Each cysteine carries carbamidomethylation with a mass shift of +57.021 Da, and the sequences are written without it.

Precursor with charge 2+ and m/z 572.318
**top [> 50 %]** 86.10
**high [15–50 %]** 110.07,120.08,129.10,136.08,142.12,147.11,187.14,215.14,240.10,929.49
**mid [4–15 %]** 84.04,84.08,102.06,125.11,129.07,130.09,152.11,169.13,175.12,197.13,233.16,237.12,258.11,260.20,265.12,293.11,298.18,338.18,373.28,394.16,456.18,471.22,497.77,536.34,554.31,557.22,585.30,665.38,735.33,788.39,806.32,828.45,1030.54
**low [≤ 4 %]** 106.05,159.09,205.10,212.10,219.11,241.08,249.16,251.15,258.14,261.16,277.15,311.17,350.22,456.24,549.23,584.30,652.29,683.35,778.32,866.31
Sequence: LTTYEYIIK [0.99]
Modified residues: none; Matched intensity: 60%
Matched peaks:
| m/z | ion |
|---|---|
| 84.04 | Imm-E-H2O |
| 84.08 | Imm-K-NH3 |
| 86.10 | Imm-L/I |
| 102.06 | Imm-E |
| 129.10 | y1-H2O |
| 130.09 | y1-NH3 |
| 136.08 | Imm-Y |
| 147.11 | y1 |
| 187.14 | a2 |
| 197.13 | b2-H2O |
| 215.14 | b2 |
| 237.12 | TY-CO internal |
| 249.16 | YI-CO internal |
| 260.20 | y2 |
| 265.12 | TY internal |
| 277.15 | YI internal |
| 293.11 | YE internal |
| 298.18 | b3-H2O |
| 373.28 | y3 |
| 394.16 | TYE internal |
| 456.18 | YEY internal |
| 456.24 | y7-H2O²⁺ |
| 536.34 | y4 |
| 557.22 | TYEY internal |
| 665.38 | y5 |
| 828.45 | y6 |
| 929.49 | y7 |
| 1030.54 | y8 |

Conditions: Organism of origin: Homo sapiens. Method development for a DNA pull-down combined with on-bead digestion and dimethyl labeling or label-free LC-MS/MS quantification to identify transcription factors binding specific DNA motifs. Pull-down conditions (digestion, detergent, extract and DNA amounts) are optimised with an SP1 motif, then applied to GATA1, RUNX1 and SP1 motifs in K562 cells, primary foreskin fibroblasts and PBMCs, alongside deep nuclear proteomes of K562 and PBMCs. The sample: strain: K562; treatment: none (nuclear proteome); extract: nuclear extract, FASP digest; method: label-free, SAX fractionation; fraction: SAX pH 6. For these spectra the fragmentation method was HCD.